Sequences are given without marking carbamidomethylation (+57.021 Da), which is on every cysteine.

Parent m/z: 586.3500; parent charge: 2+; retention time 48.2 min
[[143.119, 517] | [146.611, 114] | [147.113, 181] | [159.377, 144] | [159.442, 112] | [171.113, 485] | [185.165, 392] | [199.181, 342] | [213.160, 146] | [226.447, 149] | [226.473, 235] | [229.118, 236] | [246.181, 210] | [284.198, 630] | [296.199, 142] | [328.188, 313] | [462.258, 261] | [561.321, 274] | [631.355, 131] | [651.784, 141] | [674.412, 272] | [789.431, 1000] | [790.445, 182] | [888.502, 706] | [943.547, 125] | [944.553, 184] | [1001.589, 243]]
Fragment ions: y7+ (789.431) | y8+ (888.502) | b3+ (284.198) | a2+ (143.119) | b2+ (171.113) | int LV-CO (185.165) | int LVD (328.188) | y5+ (561.321) | y6+ (674.412) | y4+ (462.258) | y9+ (1001.589) | int DI (229.118) | y2+ (246.181) | y1+ (147.113) | int LV (213.160)
Proposed peptides:
  GLLVDIVTDVK, 0.99
Modified residues: none
Chemical formula: C53H94N12O17
Theoretical neutral mass: 1170.6860 Da
Error: -0.5 ppm
Explained intensity: 75%
Cleavages seen: 8 of 10
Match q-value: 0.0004
Neutral mass: 1170.685 Da

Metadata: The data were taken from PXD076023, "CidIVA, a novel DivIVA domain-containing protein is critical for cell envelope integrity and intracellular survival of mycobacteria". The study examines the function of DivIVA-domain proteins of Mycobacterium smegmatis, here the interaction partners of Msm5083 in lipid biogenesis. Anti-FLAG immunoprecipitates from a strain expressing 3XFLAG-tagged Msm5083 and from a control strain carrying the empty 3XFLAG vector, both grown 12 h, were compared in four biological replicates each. Recorded for this sample: organism: Mycobacterium smegmatis; material: cell lysate immunoprecipitate; treatment: anti-FLAG pull-down; time: 12 h growth. Digest: trypsin. Acquisition: HCD on orbitrap.